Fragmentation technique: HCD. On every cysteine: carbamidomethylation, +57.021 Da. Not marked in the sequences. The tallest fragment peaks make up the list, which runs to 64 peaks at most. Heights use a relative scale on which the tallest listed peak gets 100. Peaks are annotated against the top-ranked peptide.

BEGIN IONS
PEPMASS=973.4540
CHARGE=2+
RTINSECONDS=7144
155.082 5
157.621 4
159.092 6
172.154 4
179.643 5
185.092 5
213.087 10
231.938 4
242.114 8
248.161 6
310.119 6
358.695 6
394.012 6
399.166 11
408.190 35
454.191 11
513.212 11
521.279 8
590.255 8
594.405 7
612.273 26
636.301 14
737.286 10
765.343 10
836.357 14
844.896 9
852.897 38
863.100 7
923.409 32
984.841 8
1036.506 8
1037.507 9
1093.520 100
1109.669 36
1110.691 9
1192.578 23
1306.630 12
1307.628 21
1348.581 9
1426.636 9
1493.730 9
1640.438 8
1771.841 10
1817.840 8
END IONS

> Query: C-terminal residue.
Lysine (K)

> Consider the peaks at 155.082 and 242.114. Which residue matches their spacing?
The distance between the peaks is 87.032, which fits the residue mass of serine (S), 87.032.

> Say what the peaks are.
1093.520  y10
852.897  y15(2+)
408.190  y3
923.409  y8
612.273  int PDWNV
1192.578  y11
836.357  b8-NH3
636.301  y5
1306.630  y12
399.166  int PDW
513.212  int PDWN
454.191  b5
737.286  b7-NH3
765.343  y6
213.087  int PD
1037.507  y9 iso1
1036.506  y9
242.114  b3
521.279  y4
159.092  immonium W
248.161  y2
185.092  int PS
155.082  b2

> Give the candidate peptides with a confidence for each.
GPSPDWNVGLSAEDLCTK (very strong, 99%)

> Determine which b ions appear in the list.
b2, b3 and b5.

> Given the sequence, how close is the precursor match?
Compared with the calculated m/z (973.4516), the error amounts to +2.4 ppm.

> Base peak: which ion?
The m/z 1093.520 peak is y10, meaning the last 10 residues (GLSAEDLCTK), charge 1+.